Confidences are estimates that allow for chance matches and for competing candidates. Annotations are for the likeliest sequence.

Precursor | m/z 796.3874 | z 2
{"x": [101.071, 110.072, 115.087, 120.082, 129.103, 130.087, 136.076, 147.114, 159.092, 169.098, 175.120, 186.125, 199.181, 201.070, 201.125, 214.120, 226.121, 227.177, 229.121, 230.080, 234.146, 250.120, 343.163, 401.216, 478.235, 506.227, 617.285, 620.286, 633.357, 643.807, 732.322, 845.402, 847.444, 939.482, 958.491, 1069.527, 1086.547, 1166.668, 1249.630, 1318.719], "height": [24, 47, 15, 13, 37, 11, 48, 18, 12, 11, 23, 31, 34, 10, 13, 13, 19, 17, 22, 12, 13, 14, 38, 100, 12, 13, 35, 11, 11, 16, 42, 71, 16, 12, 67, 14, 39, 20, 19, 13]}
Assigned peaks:
175.120 → y1 +R
401.216 → y3 +PE
617.285 → y5 +TD
732.322 → y6 +D
845.402 → y7 +L
958.491 → y8 +L
1086.547 → y9 +Q
1249.630 → y10 +Y
229.121 → b2 +LD
343.163 → b3 +N
506.227 → b4 +Y
1069.527 → y9-NH3
201.125 → a2
478.235 → a4
199.181 → LL-CO internal
227.177 → LL internal
230.080 → DN internal
101.071 → imm. Q
136.076 → imm. Y
Best candidate: LDNYQLLDTDPER
Assignment confidence: almost certain, 99%
Also possible: -
PTMs: none | Formula: C68H106N18O26 | Calculated mass: 1590.7526 Da | Precursor mass error: +4.8 ppm | Cleavages seen: 9 of 12 | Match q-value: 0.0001 | Species: Saccharomyces cerevisiae

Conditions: Organism: Saccharomyces cerevisiae. Sample conditions: material: mitochondria; genotype: fmp40 deletion; method: Orbitrap Exploris 480, DDA positive mode. Cleavage enzyme: trypsin. Ions fragmented via HCD.